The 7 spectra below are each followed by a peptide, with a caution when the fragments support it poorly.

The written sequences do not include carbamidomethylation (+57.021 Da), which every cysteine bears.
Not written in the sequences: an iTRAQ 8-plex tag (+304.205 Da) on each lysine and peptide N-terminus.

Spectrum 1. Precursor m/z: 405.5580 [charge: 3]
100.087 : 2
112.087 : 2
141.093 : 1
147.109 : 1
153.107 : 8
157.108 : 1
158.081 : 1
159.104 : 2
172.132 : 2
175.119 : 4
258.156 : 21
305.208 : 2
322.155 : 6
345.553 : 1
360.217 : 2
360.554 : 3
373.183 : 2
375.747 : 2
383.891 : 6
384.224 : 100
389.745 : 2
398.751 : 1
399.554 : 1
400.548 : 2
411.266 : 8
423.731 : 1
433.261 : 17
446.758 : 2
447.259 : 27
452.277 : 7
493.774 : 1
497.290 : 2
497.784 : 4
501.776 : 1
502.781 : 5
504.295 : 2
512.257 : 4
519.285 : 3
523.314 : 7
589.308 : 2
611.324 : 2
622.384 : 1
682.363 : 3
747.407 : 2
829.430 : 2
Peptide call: FAVRDM[Oxidation]R (confident, 99%)
Interpreted peaks: 384.22 (p-CH4SO³⁺); 447.26 (b5²⁺); 258.16 (y2-CH4SO); 452.28 (b1); 523.31 (b2); 322.16 (y2); 175.12 (y1); 512.26 (b6-NH3²⁺); 112.09 (imm R-NH3); 373.18 (y3-CH4SO); 389.75 (b4²⁺); 157.11 (y1-H2O); 399.55 (p-H2O³⁺); 622.38 (b3)

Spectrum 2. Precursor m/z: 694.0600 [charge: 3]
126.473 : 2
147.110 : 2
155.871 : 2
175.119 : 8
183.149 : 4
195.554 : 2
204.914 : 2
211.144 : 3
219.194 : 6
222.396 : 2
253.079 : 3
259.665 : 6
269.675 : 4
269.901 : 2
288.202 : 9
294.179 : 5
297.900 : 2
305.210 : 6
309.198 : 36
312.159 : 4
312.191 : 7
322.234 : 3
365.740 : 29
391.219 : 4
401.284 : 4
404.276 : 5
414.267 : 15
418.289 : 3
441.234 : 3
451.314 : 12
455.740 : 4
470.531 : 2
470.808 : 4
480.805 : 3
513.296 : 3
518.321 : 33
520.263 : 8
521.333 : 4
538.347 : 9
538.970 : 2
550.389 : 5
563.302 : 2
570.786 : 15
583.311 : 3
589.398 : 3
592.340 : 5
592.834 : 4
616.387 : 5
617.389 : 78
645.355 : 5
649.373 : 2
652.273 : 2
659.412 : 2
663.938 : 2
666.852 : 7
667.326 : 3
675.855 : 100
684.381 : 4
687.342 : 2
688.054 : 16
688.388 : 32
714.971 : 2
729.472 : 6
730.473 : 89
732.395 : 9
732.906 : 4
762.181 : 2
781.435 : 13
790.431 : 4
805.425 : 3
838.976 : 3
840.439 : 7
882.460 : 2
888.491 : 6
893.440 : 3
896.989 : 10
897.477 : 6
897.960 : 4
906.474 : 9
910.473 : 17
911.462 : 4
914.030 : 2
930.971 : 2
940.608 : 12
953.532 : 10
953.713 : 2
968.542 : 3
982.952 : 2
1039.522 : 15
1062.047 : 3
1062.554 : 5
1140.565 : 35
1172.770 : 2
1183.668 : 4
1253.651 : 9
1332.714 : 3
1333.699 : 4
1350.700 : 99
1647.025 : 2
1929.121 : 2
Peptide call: VNVLPITEENEHLIR (confident, 99%)
Interpreted peaks: 675.86 (y11²⁺); 1350.70 (y11); 730.47 (b4); 617.39 (b3); 1140.57 (y9); 518.32 (b2); 688.39 (p-NH3³⁺); 910.47 (y7); 688.05 (p-H2O³⁺); 570.79 (y9²⁺); 1039.52 (y8); 781.44 (y6); 940.61 (b6); 953.53 (b14²⁺); 896.99 (b13²⁺); 1253.65 (y10); 288.20 (y2); 538.35 (y4); 732.40 (y12²⁺); 520.26 (y8²⁺); 175.12 (y1); 840.44 (b12²⁺); 666.85 (y11-H2O²⁺); 312.19 (internal-PIT); 305.21 (whole tag); 888.49 (b13-NH3²⁺); 404.28 (b1); 294.18 (internal-PIT-H2O); 391.22 (y6²⁺); 269.68 (y4²⁺); 401.28 (y3); 455.74 (y7²⁺); 183.15 (internal-LP-CO); 211.14 (internal-LP); 1332.71 (y11-H2O); 589.40 (a3); 893.44 (y7-NH3); 441.23 (internal-PITE); 649.37 (y5-H2O)

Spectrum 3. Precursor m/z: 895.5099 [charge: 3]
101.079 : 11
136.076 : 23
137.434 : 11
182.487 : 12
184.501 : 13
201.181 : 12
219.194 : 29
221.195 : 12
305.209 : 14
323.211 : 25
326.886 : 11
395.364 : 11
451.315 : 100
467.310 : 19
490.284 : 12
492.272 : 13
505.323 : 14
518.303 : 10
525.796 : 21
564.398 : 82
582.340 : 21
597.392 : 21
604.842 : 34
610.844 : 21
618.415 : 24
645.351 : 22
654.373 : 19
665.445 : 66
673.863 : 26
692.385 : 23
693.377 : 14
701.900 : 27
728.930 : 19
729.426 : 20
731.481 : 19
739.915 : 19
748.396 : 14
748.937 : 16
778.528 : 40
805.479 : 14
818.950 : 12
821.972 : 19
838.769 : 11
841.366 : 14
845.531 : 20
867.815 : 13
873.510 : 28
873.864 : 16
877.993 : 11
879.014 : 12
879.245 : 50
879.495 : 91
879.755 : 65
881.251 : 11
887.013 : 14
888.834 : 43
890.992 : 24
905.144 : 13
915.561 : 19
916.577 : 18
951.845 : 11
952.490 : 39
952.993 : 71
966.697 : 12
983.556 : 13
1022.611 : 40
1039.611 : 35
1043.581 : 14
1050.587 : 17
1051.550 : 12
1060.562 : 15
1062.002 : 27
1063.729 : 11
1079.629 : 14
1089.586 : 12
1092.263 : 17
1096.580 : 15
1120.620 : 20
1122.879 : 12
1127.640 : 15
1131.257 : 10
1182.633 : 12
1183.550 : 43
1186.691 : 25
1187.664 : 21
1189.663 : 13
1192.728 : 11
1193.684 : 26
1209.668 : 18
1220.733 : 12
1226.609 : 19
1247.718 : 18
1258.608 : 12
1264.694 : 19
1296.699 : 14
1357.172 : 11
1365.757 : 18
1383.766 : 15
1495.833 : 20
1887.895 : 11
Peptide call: FLAGSAAGAIGSIAGNPFDVLK (possible, 60%)
Interpreted peaks: 451.32 (y1); 564.40 (y2); 1022.61 (y6); 1193.68 (y8); 1050.59 (b9); 305.21 (whole tag)

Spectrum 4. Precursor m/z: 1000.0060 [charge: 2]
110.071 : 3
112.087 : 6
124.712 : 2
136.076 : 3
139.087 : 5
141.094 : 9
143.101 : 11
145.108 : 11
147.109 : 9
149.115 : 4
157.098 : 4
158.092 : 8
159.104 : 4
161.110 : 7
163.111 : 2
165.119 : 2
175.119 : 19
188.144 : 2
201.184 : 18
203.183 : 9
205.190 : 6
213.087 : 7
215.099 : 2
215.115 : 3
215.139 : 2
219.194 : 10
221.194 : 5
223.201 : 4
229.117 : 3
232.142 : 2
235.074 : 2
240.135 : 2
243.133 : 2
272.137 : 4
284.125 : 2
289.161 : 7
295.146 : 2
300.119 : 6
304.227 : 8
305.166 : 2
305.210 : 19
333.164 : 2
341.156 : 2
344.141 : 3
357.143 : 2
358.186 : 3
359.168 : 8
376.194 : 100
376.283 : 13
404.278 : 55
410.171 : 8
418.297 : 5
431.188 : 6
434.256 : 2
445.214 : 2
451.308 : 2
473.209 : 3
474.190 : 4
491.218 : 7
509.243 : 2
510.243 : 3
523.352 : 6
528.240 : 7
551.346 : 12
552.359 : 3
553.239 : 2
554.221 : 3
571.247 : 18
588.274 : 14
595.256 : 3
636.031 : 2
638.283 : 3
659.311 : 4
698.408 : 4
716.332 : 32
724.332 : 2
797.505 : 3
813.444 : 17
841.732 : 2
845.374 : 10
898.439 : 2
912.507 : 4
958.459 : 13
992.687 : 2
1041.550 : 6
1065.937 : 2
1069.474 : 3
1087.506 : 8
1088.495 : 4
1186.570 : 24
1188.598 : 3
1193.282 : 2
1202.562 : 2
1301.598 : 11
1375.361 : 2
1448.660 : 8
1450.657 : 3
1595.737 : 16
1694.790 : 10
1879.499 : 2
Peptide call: VFFDVEIEGAPDSGGR (confident, 99%)
Interpreted peaks: 376.19 (y4); 404.28 (b1); 716.33 (y8); 1186.57 (y12); 175.12 (y1); 305.21 (whole tag); 571.25 (y6-NH3); 813.44 (b4); 1595.74 (y15); 588.27 (y6); 958.46 (y10); 376.28 (a1); 551.35 (b2); 1301.60 (y13); 845.37 (y9); 1448.66 (y14); 1087.51 (y11); 158.09 (y1-NH3); 410.17 (internal-FFD); 359.17 (y4-NH3); 491.22 (y5); 213.09 (internal-PD); 289.16 (y3); 300.12 (internal-PDS); 523.35 (a2); 1041.55 (b6); 112.09 (imm R-NH3); 698.41 (b3); 272.14 (y3-NH3); 474.19 (y5-NH3); 912.51 (b5); 659.31 (y7); 229.12 (internal-VE); 358.19 (y4-H2O); 1069.47 (y11-H2O); 215.12 (y2-NH3); 473.21 (y5-H2O); 232.14 (y2); 357.14 (internal-PDSG); 284.13 (internal-APD); 509.24 (internal-FFDV); 295.15 (internal-FF); 243.13 (internal-EI); 215.14 (internal-EI-CO)

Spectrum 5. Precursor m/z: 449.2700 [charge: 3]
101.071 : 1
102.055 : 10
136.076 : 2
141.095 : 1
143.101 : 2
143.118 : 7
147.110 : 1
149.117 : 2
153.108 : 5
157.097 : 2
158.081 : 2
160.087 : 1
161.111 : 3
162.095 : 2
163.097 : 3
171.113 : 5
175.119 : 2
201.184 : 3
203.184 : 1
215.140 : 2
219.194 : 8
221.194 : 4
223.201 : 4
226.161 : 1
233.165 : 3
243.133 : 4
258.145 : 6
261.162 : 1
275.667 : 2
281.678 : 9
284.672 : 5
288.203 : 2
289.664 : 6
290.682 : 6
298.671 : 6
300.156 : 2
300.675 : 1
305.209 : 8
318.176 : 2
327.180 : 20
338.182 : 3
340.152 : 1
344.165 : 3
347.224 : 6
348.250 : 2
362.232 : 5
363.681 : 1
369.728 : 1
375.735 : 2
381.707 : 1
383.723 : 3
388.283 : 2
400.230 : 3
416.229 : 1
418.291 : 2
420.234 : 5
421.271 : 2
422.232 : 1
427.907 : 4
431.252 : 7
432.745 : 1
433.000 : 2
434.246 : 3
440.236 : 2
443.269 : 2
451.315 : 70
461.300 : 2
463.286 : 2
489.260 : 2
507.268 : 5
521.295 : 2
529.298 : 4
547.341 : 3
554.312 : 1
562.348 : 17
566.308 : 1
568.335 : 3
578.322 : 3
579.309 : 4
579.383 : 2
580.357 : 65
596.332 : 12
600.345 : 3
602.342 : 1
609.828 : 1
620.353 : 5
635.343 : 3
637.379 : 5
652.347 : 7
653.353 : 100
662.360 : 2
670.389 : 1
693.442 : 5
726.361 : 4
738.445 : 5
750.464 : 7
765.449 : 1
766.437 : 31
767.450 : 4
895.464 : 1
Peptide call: GSFGLEK (confident, 98%)
Interpreted peaks: 653.35 (b4); 451.32 (y1); 580.36 (y2); 766.44 (b5); 562.35 (y2-H2O); 596.33 (b3); 102.06 (imm E); 281.68 (y2-H2O²⁺); 305.21 (whole tag); 431.25 (b2-H2O); 143.12 (internal-GL-CO); 750.46 (y4); 347.22 (y3²⁺); 290.68 (y2²⁺); 693.44 (y3); 738.45 (a5); 171.11 (internal-GL); 362.23 (b1); 243.13 (internal-LE); 568.34 (a3); 635.34 (b4-H2O); 578.32 (b3-H2O); 300.16 (internal-GLE); 215.14 (internal-LE-CO); 375.74 (y4²⁺); 421.27 (a2); 226.16 (y1²⁺)

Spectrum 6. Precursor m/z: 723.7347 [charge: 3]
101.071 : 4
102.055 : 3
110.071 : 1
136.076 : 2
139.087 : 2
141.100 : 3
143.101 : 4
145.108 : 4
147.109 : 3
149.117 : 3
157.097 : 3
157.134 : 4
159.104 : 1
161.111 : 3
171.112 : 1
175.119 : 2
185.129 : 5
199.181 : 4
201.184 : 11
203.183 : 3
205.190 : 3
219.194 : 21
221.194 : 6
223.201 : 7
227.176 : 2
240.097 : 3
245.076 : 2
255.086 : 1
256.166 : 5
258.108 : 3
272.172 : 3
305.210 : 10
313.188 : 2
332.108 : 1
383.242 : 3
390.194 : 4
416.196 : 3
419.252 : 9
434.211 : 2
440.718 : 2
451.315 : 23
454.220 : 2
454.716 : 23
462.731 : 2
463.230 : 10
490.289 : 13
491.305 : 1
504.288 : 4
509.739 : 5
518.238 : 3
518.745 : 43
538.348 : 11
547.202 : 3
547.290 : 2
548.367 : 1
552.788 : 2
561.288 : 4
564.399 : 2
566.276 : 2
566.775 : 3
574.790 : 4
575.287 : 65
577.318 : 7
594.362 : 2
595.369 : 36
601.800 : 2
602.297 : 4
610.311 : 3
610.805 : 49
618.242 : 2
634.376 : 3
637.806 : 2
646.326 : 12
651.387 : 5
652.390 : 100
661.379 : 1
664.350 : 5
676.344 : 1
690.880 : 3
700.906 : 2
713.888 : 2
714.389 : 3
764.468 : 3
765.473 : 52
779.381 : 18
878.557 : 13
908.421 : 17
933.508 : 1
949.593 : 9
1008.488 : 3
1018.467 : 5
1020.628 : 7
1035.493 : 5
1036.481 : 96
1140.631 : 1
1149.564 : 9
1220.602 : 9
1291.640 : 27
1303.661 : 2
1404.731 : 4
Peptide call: NASSDEQIAAIIGGSK (confident, 99%)
Interpreted peaks: 652.39 (y4); 1036.48 (b7); 765.47 (y5); 595.37 (y3); 1291.64 (b10); 451.32 (y1); 779.38 (b5); 908.42 (b6); 878.56 (y6); 490.29 (b2); 538.35 (y2); 305.21 (whole tag); 1149.56 (b8); 949.59 (y7); 1220.60 (b9); 419.25 (b1); 577.32 (b3); 1020.63 (y8); 664.35 (b4); 256.17 (internal-IAA); 1018.47 (b7-H2O); 185.13 (internal-IA); 157.13 (internal-IA-CO); 199.18 (internal-II-CO); 101.07 (imm Q); 1404.73 (b11); 634.38 (y4-H2O); 102.06 (imm E); 1008.49 (a7); 258.11 (internal-EQ); 383.24 (y5²⁺); 240.10 (internal-EQ-H2O); 245.08 (internal-DE); 227.18 (internal-II); 313.19 (internal-QIA); 171.11 (internal-IG); 332.11 (internal-SDE)

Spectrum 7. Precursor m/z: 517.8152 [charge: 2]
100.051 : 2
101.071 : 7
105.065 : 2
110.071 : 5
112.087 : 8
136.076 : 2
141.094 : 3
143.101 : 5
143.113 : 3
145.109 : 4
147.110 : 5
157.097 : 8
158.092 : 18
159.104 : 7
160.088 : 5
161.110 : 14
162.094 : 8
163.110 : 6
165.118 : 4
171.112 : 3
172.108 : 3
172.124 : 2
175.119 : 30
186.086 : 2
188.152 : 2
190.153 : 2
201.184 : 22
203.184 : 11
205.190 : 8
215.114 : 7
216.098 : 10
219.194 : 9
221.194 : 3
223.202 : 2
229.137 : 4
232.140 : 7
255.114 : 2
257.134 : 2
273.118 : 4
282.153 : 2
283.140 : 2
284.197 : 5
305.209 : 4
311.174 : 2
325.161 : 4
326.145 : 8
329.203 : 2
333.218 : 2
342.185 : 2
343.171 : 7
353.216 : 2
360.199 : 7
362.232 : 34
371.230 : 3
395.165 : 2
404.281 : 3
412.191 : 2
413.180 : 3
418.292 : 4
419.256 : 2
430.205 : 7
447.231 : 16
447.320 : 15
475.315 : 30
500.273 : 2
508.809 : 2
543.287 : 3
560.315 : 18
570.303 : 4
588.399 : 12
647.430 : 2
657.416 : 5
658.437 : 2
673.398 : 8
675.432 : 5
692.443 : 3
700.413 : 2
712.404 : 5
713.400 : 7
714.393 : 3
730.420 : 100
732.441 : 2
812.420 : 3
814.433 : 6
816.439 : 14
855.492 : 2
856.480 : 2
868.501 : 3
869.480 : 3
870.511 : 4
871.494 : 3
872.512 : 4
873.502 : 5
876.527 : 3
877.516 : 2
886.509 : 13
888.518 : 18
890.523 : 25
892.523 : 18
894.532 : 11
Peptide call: GILSQGR (confident, 99%)
Interpreted peaks: 362.23 (b1); 475.32 (b2); 175.12 (y1); 158.09 (y1-NH3); 560.32 (y5); 447.23 (y4); 447.32 (a2); 588.40 (b3); 112.09 (imm R-NH3); 673.40 (y6); 101.07 (imm Q); 430.21 (y4-NH3); 343.17 (y3-NH3); 215.11 (y2-NH3); 360.20 (y3); 232.14 (y2); 657.42 (b4-H2O); 675.43 (b4); 273.12 (internal-SQG); 543.29 (y5-NH3); 508.81 (p-H2O²⁺); 342.19 (y3-H2O)

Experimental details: Taxonomy: Phaeodactylum tricornutum. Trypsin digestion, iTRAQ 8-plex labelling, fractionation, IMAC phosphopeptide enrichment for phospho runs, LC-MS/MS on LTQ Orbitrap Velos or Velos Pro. Digestion of the proteins employed trypsin. MS/MS acquired on LTQ Orbitrap Velos.